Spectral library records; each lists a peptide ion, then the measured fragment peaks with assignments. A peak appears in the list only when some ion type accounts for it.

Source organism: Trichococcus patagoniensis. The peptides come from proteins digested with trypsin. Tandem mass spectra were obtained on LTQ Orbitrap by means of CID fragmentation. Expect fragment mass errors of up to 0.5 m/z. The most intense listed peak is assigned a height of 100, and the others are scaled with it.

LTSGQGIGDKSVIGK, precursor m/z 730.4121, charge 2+
1313.43:6 = b14+
1257.36:25 = b13+ isotope
1256.54:46 = b13+
1245.51:13 = y13+
1238.63:10 = b13-H2O+
1158.45:8 = y12+
1144.45:16 = b12+ isotope
1143.28:52 = b12+
1101.61:11 = y11+
974.51:17 = y10+ isotope
973.40:58 = y10+
955.35:10 = y10-H2O+
916.37:21 = y9+
829.08:27 = b9+
811.15:10 = b9-H2O+
804.44:7 = y8+ isotope
803.43:81 = y8+
721.32:78 = p-H2O++
696.36:6 = b8-H2O+
673.82:20 = y14++
657.42:21 = b14++ or b7+
639.21:13 = b7-H2O+
631.36:21 = y6+
623.47:100 = y13++
613.25:7 = y6-H2O+
487.08:8 = b5+
468.99:7 = b5-H2O+
317.05:14 = y3+
How sure: 99%

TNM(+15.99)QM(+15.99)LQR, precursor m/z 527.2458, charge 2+
879.08:6 = b7+
862.19:9 = b7-NH3+
838.22:35 = y6+
691.30:15 = y5+
563.13:12 = y4+
517.85:100 = p-H2O++
419.84:14 = y6++
416.12:17 = y3+
How sure: 99%

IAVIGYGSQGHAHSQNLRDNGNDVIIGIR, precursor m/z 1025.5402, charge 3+
1451.17:11 = b28++
1446.02:8 = y27++
1396.35:45 = y26++
1394.32:9 = b27++
1366.03:11 = b26++
1339.49:67 = y25++
1252.58:10 = b24++
1229.64:60 = y23++
1203.15:48 = b23++
1201.32:36 = y22++
1158.06:12 = y21++
1093.75:47 = y20++
1070.59:17 = y10+
1065.01:23 = y19++
1003.46:27 = b19++
996.65:41 = y18++
964.27:52 = y27+++
961.33:44 = y17++
931.36:100 = y26+++
892.69:40 = y16++
874.72:12 = y24+++
820.30:10 = y23+++
671.44:15 = y6+ isotope
670.44:26 = y6+
How sure: 99%

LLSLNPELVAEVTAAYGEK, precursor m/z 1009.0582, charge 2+
1591.48:10 = y15+ isotope
1590.50:26 = y15+
1521.63:4 = b15+
1504.58:4 = b15-NH3+
1477.61:35 = y14+ isotope
1476.64:100 = y14+
1278.40:5 = b12+
1138.28:8 = y11+ isotope
1137.33:18 = y11+
1039.28:13 = y10+ isotope
1038.24:34 = y10+
979.62:5 = b9+
967.31:9 = y9+
895.78:11 = y17++
880.27:5 = b8+
767.40:4 = b7+
750.21:4 = b7-NH3+
739.15:21 = y7+
567.16:6 = y5+
541.13:6 = b5+
524.08:5 = b5-NH3+
496.12:5 = y4+
How sure: 99%

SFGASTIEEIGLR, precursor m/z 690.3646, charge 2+
1145.50:48 = y11+
1088.47:12 = y10+
1074.30:11 = b11-H2O+
1017.52:100 = y9+
930.43:51 = y8+
922.29:24 = b9+
904.18:9 = b9-H2O+
829.53:37 = y7+
793.10:20 = b8+
775.29:22 = b8-H2O+
716.42:77 = y6+
681.22:58 = p-H2O++
646.19:32 = b7-H2O+
587.07:15 = y5+
573.33:32 = y11++
533.15:14 = b6-H2O+
458.32:16 = y4+
345.25:31 = y3+
292.14:23 = b3+
288.17:16 = y2+
207.08:13 = a2+
How sure: 99%

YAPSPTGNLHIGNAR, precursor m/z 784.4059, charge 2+
1151.46:4 = b11+
1150.52:3 = y11+ isotope
1149.44:6 = y11+
1038.40:2 = b10+
702.88:4 = y14++
667.55:100 = y13++ or y6+
658.48:18 = y13-H2O++
618.78:2 = y12++
575.46:16 = y11++
530.37:2 = y5+
417.21:3 = y4+
How sure: 99%